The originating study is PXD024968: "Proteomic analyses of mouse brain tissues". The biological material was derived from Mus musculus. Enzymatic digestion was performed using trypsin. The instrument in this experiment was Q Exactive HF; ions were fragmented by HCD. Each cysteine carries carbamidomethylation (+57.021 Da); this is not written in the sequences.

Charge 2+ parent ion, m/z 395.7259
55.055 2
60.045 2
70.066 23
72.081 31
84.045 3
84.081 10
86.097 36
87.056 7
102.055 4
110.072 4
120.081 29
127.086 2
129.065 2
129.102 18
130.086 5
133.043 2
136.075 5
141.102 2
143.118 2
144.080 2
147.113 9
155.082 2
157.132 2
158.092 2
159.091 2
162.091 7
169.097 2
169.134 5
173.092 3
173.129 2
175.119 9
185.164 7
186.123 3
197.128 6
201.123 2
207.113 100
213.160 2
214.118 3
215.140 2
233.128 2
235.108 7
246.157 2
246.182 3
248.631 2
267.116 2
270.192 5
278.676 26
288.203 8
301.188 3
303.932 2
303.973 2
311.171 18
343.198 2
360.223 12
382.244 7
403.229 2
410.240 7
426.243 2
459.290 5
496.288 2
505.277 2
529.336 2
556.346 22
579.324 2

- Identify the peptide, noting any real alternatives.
  SFPVNVK, 99%

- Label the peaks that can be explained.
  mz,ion
147.113,y1
246.182,y2
360.223,y3
459.290,y4
556.346,y5
278.676,y5 2+
235.108,b2
129.102,y1-H2O
130.086,y1-NH3
343.198,y3-NH3
60.045,a1
207.113,a2
169.134,int PV-CO
186.123,int VN-CO
197.128,int PV
214.118,int VN
311.171,int PVN
410.240,int PVNV
70.066,Imm-P
72.081,Imm-V
84.081,Imm-K-NH3
87.056,Imm-N
120.081,Imm-F